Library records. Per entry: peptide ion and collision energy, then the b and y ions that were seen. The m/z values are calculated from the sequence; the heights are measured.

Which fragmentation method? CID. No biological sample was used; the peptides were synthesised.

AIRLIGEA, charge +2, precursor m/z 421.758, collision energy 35
377.2345	100 = b7^2+
567.3977	86 = b5
753.4617	35 = b7
276.1190	29 = y3
658.3882	29 = y6
624.4191	15 = b6
341.2296	14 = b3
454.3136	10 = b4
389.2031	9 = y4
502.2871	9 = y5
185.1284	8 = b2
219.0975	3 = y2
386.2398	2 = y7^2+
312.7132	1 = b6^2+

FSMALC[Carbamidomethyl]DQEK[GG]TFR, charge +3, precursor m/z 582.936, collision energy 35
756.8503	100 = y11^2+
691.3301	92 = y10^2+
655.8115	63 = y9^2+
800.3663	53 = y12^2+
599.2695	35 = y8^2+
235.1077	15 = b2
423.2350	10 = y3
519.2542	10 = y7^2+
550.2694	9 = b5
437.1853	7 = b4
461.7407	7 = y6^2+
665.3729	6 = y4
366.1482	5 = b3
322.1874	4 = y2
825.3270	4 = b7
662.7867	3 = b10^2+
794.4155	3 = y5
922.4741	3 = y6
175.1190	2 = y1
333.1901	2 = y4^2+
397.7114	2 = y5^2+
710.3000	2 = b6
713.3105	2 = b11^2+
786.8447	2 = b12^2+
1037.5011	2 = y7
953.3856	1 = b8

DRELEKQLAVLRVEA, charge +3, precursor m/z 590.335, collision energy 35
757.4567	100 = y7
771.3995	68 = b6
686.4196	67 = y6
643.3046	59 = b5
870.5407	58 = y8
506.7747	37 = b8^2+
450.2327	27 = b7^2+
542.2933	22 = b9^2+
514.2620	18 = b4
474.2671	17 = y4
726.4201	15 = b12^2+
775.9543	14 = b13^2+
840.4756	13 = b14^2+
499.8033	8 = y9^2+
563.8508	8 = y10^2+
998.5993	8 = y9
648.3695	6 = b11^2+
386.2034	5 = b6^2+
401.1779	5 = b3
899.4581	5 = b7
201.0926	4 = b3^2+
272.1353	4 = b2
684.9141	3 = y12^2+
318.1660	2 = y3
343.7134	2 = y6^2+
435.7740	2 = y8^2+
628.3721	2 = y11^2+
749.4354	2 = y13^2+

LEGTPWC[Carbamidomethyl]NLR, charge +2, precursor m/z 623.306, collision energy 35
845.4087	100 = y6
423.2080	22 = y6^2+
1003.4778	22 = y8
401.2031	19 = b4
243.1339	11 = b2
502.2426	7 = y8^2+
562.2766	6 = y4
402.2459	5 = y3
748.3559	4 = y5
288.2030	3 = y2
300.1554	3 = b3
566.7639	3 = y9^2+
946.4564	3 = y7
473.7318	2 = y7^2+
374.6816	1 = y5^2+
684.3351	1 = b6
844.3658	1 = b7
1071.4928	1 = b9

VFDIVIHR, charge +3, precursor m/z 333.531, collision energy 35
450.2585	100 = y7^2+
376.7243	99 = y6^2+
247.1441	13 = b2
425.2619	11 = y3
524.3303	10 = y4
319.2108	9 = y5^2+
312.1779	6 = y2
262.6688	5 = y4^2+
475.2551	3 = b4
175.1190	2 = y1
213.1346	2 = y3^2+
362.1711	2 = b3
574.3235	2 = b5

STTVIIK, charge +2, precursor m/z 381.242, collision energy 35
573.3970	100 = y5
189.0870	34 = b2
472.3493	8 = y4
260.1969	7 = y2
147.1128	6 = y1
615.3712	5 = b6
502.2871	4 = b5
337.7260	2 = y6^2+
389.2031	2 = b4
674.4447	2 = y6
287.2021	1 = y5^2+

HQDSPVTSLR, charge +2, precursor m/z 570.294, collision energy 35
874.4629	100 = y8
1002.5214	48 = y9
759.4359	38 = y7
672.4039	22 = y6
266.1248	20 = b2
381.1517	13 = b3
501.7644	11 = y9^2+
476.2827	10 = y4
468.1837	7 = b4
375.2350	6 = y3
336.7056	4 = y6^2+
664.3049	3 = b6
965.4687	3 = b9
175.1190	2 = y1
288.2030	2 = y2
852.3846	2 = b8
575.3511	1 = y5
765.3526	1 = b7

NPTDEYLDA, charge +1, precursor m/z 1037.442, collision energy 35
948.3945	100 = b8
833.3676	75 = b7
720.2835	45 = b6
923.3993	21 = y8
557.2202	16 = b5
428.1776	6 = b4
826.3465	3 = y7
481.2293	2 = y4
725.2988	2 = y6
610.2719	1 = y5

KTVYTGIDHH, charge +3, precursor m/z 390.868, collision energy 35
521.7513	100 = y9^2+
408.1626	33 = y3
492.2816	33 = b4
289.6377	22 = y5^2+
325.6790	22 = b6^2+
578.2681	22 = y5
650.3508	22 = b6
261.1270	11 = y4^2+
382.2211	11 = b7^2+

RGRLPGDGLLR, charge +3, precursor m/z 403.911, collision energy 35
376.7117	100 = b7^2+
458.3085	62 = y4
518.3065	49 = b10^2+
461.7645	34 = b9^2+
175.1190	31 = y1
527.3118	16 = y10^2+
364.2085	15 = y7^2+
185.6191	14 = b3^2+
288.2030	9 = y2
498.8011	9 = y9^2+
630.3569	9 = y6
573.3355	8 = y5
727.4097	8 = y7
420.7505	6 = y8^2+
242.1611	4 = b4^2+
319.1983	4 = b6^2+
370.2310	4 = b3
201.1472	2 = y3^2+
214.1299	2 = b2
229.6579	2 = y4^2+
840.4938	2 = y8
290.6875	1 = b5^2+
315.6821	1 = y6^2+
483.3150	1 = b4

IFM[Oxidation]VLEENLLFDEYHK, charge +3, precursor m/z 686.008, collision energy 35
898.4322	100 = y14^2+
589.7957	52 = y9^2+
824.9145	42 = y13^2+
775.3803	27 = y12^2+
971.9664	18 = y15^2+
718.8383	15 = y11^2+
838.3730	8 = y6
408.1952	7 = b3
654.3170	7 = y10^2+
620.3477	6 = b5
261.1598	5 = b2
951.4570	5 = y7
507.2636	4 = b4
419.6901	2 = y6^2+
476.2322	2 = y7^2+
576.2776	2 = y4
749.3902	2 = b6
955.4557	2 = b15^2+
992.4758	2 = b8
1105.5598	2 = b9
691.3046	1 = y5